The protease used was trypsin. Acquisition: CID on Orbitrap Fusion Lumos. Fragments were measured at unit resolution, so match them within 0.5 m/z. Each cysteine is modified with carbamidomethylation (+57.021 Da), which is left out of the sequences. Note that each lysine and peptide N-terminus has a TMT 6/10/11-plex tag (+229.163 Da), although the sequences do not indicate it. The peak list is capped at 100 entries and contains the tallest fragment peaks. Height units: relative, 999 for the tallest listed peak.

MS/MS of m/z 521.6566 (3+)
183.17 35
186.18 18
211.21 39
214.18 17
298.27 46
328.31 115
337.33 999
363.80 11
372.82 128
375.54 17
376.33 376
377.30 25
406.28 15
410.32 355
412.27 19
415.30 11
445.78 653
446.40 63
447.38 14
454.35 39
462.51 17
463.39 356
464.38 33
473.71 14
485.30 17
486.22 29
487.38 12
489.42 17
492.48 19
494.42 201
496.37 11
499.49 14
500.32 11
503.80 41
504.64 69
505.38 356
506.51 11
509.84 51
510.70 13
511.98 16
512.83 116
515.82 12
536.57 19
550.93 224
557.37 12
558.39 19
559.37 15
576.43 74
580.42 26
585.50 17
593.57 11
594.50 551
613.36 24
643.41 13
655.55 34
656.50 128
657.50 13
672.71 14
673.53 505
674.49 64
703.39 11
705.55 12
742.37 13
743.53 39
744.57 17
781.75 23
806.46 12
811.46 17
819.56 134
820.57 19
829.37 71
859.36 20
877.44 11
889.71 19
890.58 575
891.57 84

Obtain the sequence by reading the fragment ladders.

Precursor neutral mass is 1561.948 Da (m/z 521.6566, charge state 3+).

Beginning at water plus a proton (19.018), read the y ions from the C-terminus:
y1 376.33: +357.31 = K(+229.16)
y2 463.39: +87.06 = S
y3 576.43: +113.04 = L/I
y4 673.53: +97.10 = P
The last y ion falls 889.43 short of MH+, which corresponds to an open gap

From a start of one proton (1.007), the b ions read from the N-terminal end:
b 656.50: +655.49 = an open gap
b 819.56: +163.06 = Y
b 890.58: +71.02 = A

These singly charged ions give only part of the sequence: <gap 655.49>YAPLSK. Leu and Ile weigh the same, so both are written L.

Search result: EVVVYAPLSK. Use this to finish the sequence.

655.49 Da is [+229.1629]-EVVV, whose residues add up to 655.411.
The peptide's calculated mass is 1561.949 Da.

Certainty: 0.99
Ion assignments: 337.33 = y4++; 372.82 = y5++; 376.33 = y1+; 377.30 = y1+ iso1; 410.32 = b5++; 445.78 = b6++; 454.35 = y6++; 463.39 = y2+; 464.38 = y2+ iso1; 494.42 = b7++; 503.80 = y7++; 550.93 = b8++; 576.43 = y3+; 594.50 = b9++; 655.55 = y4-H2O+; 656.50 = b4+; 657.50 = b4+ iso1; 673.53 = y4+; 674.49 = y4+ iso1; 819.56 = b5+; 820.57 = b5+ iso1; 890.58 = b6+; 891.57 = b6+ iso1